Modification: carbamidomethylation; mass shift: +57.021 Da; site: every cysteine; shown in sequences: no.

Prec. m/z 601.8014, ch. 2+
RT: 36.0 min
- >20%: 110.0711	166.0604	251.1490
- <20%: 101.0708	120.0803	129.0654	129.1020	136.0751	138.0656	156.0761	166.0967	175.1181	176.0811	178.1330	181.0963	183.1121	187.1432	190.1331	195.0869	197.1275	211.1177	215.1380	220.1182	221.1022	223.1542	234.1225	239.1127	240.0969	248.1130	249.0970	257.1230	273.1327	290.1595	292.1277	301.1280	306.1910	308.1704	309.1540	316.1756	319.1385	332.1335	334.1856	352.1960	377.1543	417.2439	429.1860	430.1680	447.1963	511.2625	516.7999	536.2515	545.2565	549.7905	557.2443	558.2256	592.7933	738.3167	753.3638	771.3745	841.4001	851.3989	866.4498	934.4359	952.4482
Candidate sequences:
- IHTLYQQHY	very strong, 99%
Mods: none; Calculated monoisotopic mass: 1201.5880 Da; Precursor mass error: +0.2 ppm; Share of listed intensity explained: 69%; Bonds covered: 7 of 8; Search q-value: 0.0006; Observed mass: 1201.588 Da; Order not shown by the fragments: Y5-Q6
Explained peaks:
H immonium 110.0711
b2 251.1490
Y immonium 136.0751
y7 952.4482
y2 319.1385
p-18^2+ 592.7933
HT internal 239.1127
HT-18 internal 221.1022
a2 223.1542
y8^2+ 545.2565
TL-28 internal 187.1432
b3 352.1960
YQ internal 292.1277
y8-18^2+ 536.2515
b3-18 334.1856
Q immonium 101.0708
y2-18 301.1280
TL internal 215.1380
y6 851.3989
y5 738.3167
y3-17 430.1680
y7-18 934.4359
b7-18 866.4498
y3-18 429.1860
y4-18 557.2443
QQ internal 257.1230
TL-18 internal 197.1275
b8^2+ 511.2625
y4-17 558.2256
HT-28 internal 211.1177
y3 447.1963

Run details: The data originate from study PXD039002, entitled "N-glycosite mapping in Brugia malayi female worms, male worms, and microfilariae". Sample species: Brugia malayi. The sample: material: microfilariae; time: microfilariae; treatment: PNGase F deglycosylation in 18O water; extract: total tryptic peptides (no enrichment). The peptides come from proteins digested with trypsin. Which instrument and fragmentation? Q Exactive and HCD.